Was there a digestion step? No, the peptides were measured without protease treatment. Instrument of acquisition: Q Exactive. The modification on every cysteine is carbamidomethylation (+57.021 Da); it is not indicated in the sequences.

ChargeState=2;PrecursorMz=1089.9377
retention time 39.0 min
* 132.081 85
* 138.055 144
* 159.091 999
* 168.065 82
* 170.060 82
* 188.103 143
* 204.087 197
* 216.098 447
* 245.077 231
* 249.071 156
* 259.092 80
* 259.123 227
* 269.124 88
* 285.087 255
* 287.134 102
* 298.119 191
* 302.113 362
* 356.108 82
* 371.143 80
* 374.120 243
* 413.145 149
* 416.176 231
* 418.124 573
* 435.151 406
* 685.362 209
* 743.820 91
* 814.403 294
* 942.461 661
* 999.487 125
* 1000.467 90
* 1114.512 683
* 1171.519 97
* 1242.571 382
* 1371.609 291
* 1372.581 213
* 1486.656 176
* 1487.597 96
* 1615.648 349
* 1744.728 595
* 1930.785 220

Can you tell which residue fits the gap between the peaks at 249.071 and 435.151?
Delta = 186.080; match: tryptophan (W) (residue mass 186.079).

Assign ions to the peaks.
249.071 y2 +DD, 435.151 y3 +W, 216.098 b2 +NT, 287.134 b3 +A, 416.176 b4 +E, 685.362 b6 +IR, 814.403 b7 +E, 942.461 b8 +Q, 999.487 b9 +G, 1114.512 b10 +D, 1171.519 b11 +G, 1242.571 b12 +A, 1371.609 b13 +E, 743.820 b14 2+ +D, 1744.728 b16 +EE, 1930.785 b17 +W, 269.124 b3-H2O, 188.103 a2, 245.077 int(ED), 259.092 int(EE), 302.113 int(WD), 356.108 int(EDE-H2O), 374.120 int(EDE), 159.091 W immonium

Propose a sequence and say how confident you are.
- NTAEIREQGDGAEDEEWDD, probability 0.99

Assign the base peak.
Peak m/z 159.091 -> W immonium: the immonium ion of tryptophan.

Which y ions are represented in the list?
y2 and y3.

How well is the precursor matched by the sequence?
Theoretical m/z 1089.9383; mass error -0.6 ppm.